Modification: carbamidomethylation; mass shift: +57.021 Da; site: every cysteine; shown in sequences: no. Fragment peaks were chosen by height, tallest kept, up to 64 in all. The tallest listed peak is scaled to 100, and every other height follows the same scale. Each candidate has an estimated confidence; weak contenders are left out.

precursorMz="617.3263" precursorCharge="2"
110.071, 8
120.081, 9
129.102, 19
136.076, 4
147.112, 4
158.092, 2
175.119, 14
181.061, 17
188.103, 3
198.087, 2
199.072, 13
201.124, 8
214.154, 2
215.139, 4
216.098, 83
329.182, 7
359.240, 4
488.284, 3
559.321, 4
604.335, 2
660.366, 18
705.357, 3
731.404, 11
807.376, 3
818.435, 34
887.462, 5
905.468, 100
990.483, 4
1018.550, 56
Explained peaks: y1-NH3 (158.092) | y1 (175.119) | a2 (188.103) | b2-H2O (198.087) | b2-NH3 (199.072) | internal IS (201.124) | b2 (216.098) | b3 (329.182) | y3 (359.240) | y4 (488.284) | y5 (559.321) | y6 (660.366) | y7 (731.404) | y8 (818.435) | y9-H2O (887.462) | y9 (905.468) | y10 (1018.550)
Peptide call: SQISSATAEALR
Match probability: 99%
Mods: none
Error: +1.6 ppm
Matched intensity: 82%
Backbone bonds with an ion: 9 of 11
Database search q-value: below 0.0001
Source protein: Uncharacterized protein (LOC101246947, A0A3Q7HNB6)
Residues: 331-342
Neutral mass: 1232.638 Da
Order not fixed by the main ion series: S1-Q2, A10-L11

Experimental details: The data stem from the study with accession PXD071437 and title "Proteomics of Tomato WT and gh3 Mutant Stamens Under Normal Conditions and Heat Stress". Source species: Solanum lycopersicum. Recorded for this sample: strain: Micro-Tom; material: stamens from 10 mm floral buds. Proteins were cut into peptides with trypsin. Run on Q Exactive.